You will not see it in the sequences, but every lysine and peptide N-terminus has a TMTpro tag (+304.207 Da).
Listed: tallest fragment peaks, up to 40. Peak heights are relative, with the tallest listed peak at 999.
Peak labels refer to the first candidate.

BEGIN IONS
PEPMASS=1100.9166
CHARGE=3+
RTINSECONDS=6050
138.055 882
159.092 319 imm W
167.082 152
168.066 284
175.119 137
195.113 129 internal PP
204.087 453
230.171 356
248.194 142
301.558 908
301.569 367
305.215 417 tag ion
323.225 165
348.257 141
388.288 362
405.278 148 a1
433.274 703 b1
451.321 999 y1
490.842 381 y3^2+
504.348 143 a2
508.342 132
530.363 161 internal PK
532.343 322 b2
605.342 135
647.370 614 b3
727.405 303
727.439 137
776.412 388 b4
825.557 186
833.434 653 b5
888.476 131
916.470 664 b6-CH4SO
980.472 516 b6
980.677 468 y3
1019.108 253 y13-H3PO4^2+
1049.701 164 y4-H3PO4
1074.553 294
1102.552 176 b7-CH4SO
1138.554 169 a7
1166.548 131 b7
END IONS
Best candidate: QVDEGM[+15.9949]WPPPNNLLNQS[+79.9663]PKK - near certain, 99%
Theoretical neutral mass: 3299.7195 Da
Mass error: +2.6 ppm
Bonds covered: 9 of 19
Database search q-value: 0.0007
From protein: SRC kinase signaling inhibitor 1 (Srcin1, Q9QWI6)
Protein positions: 895-914
Observed mass: 3299.728 Da

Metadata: Source organism: Mus musculus. Recorded for this sample: material: brain. Protease used: trypsin. Peptides were fragmented with HCD and the spectra were recorded on Q Exactive HF.